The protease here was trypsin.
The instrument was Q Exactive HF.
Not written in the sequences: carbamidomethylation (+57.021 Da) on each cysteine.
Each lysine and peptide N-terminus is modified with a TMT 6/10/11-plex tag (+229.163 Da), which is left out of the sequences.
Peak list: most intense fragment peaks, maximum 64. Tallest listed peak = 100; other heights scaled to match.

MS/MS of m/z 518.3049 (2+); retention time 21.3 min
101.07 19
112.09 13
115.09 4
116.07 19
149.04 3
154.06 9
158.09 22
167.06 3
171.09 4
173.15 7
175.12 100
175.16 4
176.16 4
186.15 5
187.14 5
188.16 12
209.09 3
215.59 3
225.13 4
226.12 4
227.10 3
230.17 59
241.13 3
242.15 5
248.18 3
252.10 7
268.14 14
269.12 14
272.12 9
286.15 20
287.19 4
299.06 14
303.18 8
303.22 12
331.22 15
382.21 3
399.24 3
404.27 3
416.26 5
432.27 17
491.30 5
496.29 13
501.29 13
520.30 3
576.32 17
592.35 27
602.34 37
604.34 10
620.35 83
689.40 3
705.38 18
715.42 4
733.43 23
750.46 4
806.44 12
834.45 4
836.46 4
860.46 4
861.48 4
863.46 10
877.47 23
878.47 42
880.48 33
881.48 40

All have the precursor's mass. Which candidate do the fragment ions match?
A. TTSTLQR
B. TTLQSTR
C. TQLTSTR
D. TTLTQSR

The peptide is TTSTLQR (A).

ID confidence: 99%
Ion assignments:
| m/z | ion |
|---|---|
| 101.07 | imm. Q |
| 112.09 | imm. R-NH3 |
| 158.09 | y1-NH3 |
| 175.12 | y1 |
| 230.17 | intact tag |
| 242.15 | internal LQ |
| 286.15 | y2-NH3 |
| 303.18 | y2 |
| 303.22 | a1 |
| 331.22 | b1 |
| 399.24 | y3-NH3 |
| 404.27 | a2 |
| 416.26 | y3 |
| 432.27 | b2 |
| 491.30 | a3 |
| 501.29 | b3-H2O |
| 592.35 | a4 |
| 602.34 | b4-H2O |
| 604.34 | y5 |
| 620.35 | b4 |
| 705.38 | y6 |
| 715.42 | b5-H2O |
| 733.43 | b5 |